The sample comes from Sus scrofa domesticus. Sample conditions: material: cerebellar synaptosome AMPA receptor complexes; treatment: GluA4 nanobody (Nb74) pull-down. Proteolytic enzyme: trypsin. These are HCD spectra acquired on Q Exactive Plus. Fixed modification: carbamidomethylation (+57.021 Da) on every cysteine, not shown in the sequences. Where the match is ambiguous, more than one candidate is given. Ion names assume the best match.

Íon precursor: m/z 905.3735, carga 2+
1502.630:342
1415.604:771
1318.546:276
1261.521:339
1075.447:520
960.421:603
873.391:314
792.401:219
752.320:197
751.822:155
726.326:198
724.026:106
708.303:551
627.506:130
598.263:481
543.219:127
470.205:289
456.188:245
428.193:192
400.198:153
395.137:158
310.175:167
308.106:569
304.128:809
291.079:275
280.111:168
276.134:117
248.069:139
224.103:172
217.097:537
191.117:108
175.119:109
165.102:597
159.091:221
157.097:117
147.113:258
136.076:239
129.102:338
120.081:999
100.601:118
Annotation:
147.113 y1
310.175 y2
470.205 y3
598.263 y5
726.326 y6
873.391 y7
960.421 y8
1075.447 y9
1261.521 y10
1318.546 y11
1415.604 y12
708.303 y12²⁺
1502.630 y13
751.822 y13²⁺
308.106 b2
395.137 b3
129.102 y1-H2O
280.111 a2
248.069 internal CS
276.134 internal FQ
428.193 internal SPGW
456.188 internal PGWD
543.219 internal PGWDS
120.081 F immonium
136.076 Y immonium
159.091 W immonium
752.320 y13²⁺ iso1
Candidate sequences:
1. FCSPGWDSFQGACYK (confidence 99%)
Modified residues: only the fixed ones
Molecular formula: C81H108N20O24S2
Calculated mass: 1808.7287 Da
Precursor error: +2.1 ppm
Cleavages seen: 12 of 14
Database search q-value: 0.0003